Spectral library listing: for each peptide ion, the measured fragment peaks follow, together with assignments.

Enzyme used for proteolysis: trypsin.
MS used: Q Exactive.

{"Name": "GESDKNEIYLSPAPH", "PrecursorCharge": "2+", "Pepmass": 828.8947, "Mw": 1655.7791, "peak_mz": [253.129, 235.118, 156.076, 129.102, 421.219, 110.071, 508.252, 784.396, 226.118, 187.071, 136.075, 159.076, 324.165, 873.388, 357.174, 207.124, 1627.068, 331.161, 944.484, 244.093, 742.285, 141.066, 614.242, 1122.567, 1279.211, 1012.509, 671.383, 725.280, 166.060, 102.055, 208.108, 244.126, 169.097, 760.309, 256.127, 574.242, 671.853, 227.101, 199.180, 548.965, 243.969, 171.940, 138.065, 369.581, 138.055, 119.204, 185.091, 116.555], "intensity": [100, 57, 42, 28, 23, 19, 16, 8, 8, 8, 7, 7, 6, 5, 3, 3, 3, 3, 3, 3, 3, 3, 3, 2, 2, 2, 2, 2, 2, 2, 2, 2, 2, 2, 2, 2, 2, 2, 2, 2, 2, 2, 2, 2, 2, 1, 1, 1], "assignment": ["y2", "y2-H2O", "y1", "", "y4", "imm H", "y5", "y7", "", "b2", "imm Y", "a2", "y3", "b8", "int NEI", "", "", "int SDK", "", "int NE", "", "", "b6-NH3", "y10-H2O", "", "", "", "", "", "imm E", "", "", "int PA", "b7", "int SPA", "", "", "", "", "", "", "", "y1-H2O", "", "", "", "int SP", ""]}
P(correct): 99%

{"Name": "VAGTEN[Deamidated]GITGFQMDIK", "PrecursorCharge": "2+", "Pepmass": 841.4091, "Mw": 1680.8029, "peak_mz": [1044.560, 939.461, 120.079, 1109.571, 838.414, 1213.593, 1411.768, 1439.752, 1224.595, 244.166, 362.171, 215.103, 680.271, 1353.638, 455.261, 1155.595, 1326.673, 147.113, 260.197, 129.102, 171.113, 898.454, 506.266, 187.108, 143.118, 769.409, 656.327, 200.140, 267.149, 130.086, 634.323, 1572.992, 423.205, 276.135, 528.231, 1139.637, 317.150, 318.113, 393.214, 159.077, 375.135, 517.336, 617.299, 781.397, 375.224, 783.402, 333.157, 1193.698, 1247.636, 1319.678, 434.205, 1127.527, 834.420, 1052.540, 751.401, 578.305, 329.183, 385.136, 369.179, 875.482, 270.109, 226.156, 459.220, 295.145], "intensity": [100, 83, 48, 44, 42, 41, 40, 39, 37, 32, 29, 20, 19, 19, 19, 18, 18, 18, 16, 16, 16, 15, 15, 14, 13, 13, 13, 12, 12, 12, 12, 11, 10, 10, 9, 9, 8, 8, 8, 8, 8, 8, 8, 8, 8, 8, 8, 7, 7, 7, 7, 7, 7, 7, 6, 6, 6, 6, 6, 6, 6, 5, 5, 5], "assignment": ["", "y8", "imm F", "y10", "y7", "", "", "", "y11", "", "", "", "", "y12", "", "", "", "y1", "y2", "y1-H2O", "b2", "", "y4", "", "a2", "", "", "a3", "", "y1-NH3", "y5", "", "", "", "", "", "", "", "", "", "int QMD", "", "y5-NH3", "y6", "y3", "", "int GFQ", "", "", "", "int TGFQ", "", "", "y9", "", "", "b4", "", "", "", "", "", "", ""]}
P(correct): 99%